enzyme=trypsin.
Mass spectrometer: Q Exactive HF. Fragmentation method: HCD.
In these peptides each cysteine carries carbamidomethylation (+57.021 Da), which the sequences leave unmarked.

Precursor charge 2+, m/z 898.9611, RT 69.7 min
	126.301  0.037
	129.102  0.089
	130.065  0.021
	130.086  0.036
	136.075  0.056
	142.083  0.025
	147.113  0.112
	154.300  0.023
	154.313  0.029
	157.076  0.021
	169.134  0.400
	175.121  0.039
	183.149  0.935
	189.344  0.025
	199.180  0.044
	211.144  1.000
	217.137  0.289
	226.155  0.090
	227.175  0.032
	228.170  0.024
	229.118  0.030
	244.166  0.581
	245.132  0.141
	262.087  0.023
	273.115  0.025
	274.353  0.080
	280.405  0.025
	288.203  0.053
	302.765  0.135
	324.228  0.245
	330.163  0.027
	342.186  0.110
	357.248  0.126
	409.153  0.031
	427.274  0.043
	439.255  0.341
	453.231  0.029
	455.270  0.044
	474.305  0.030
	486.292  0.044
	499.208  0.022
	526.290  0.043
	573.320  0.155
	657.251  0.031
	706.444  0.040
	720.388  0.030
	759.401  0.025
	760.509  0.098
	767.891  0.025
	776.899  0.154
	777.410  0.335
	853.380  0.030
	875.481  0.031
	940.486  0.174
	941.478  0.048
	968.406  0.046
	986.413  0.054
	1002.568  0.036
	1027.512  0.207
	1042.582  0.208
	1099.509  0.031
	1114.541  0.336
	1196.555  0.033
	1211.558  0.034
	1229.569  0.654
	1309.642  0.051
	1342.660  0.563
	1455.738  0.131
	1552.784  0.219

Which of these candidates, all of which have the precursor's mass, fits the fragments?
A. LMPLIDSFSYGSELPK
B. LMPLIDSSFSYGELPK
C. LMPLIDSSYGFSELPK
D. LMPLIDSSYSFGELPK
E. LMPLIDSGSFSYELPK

It's C: LMPLIDSSYGFSELPK.

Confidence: 0.99
Fragment ions: 129.10 -> y1-H2O | 130.09 -> y1-NH3 | 136.08 -> Y immonium | 147.11 -> y1 | 183.15 -> internal PL-CO | 199.18 -> internal LI-CO | 211.14 -> internal PL | 217.14 -> a2 | 226.16 -> y2-H2O | 227.18 -> internal LI | 229.12 -> internal ID | 244.17 -> y2 | 245.13 -> b2 | 324.23 -> internal PLI | 342.19 -> b3 | 357.25 -> y3 | 427.27 -> a4 | 439.26 -> internal PLID | 455.27 -> b4 | 486.29 -> y4 | 526.29 -> internal PLIDS | 573.32 -> y5 | 720.39 -> y6 | 759.40 -> y7-H2O | 767.89 -> y14-H2O++ | 776.90 -> y14++ | 777.41 -> y7 | 940.49 -> y8 | 1027.51 -> y9 | 1114.54 -> y10 | 1211.56 -> y11-H2O | 1229.57 -> y11 | 1342.66 -> y12 | 1455.74 -> y13 | 1552.78 -> y14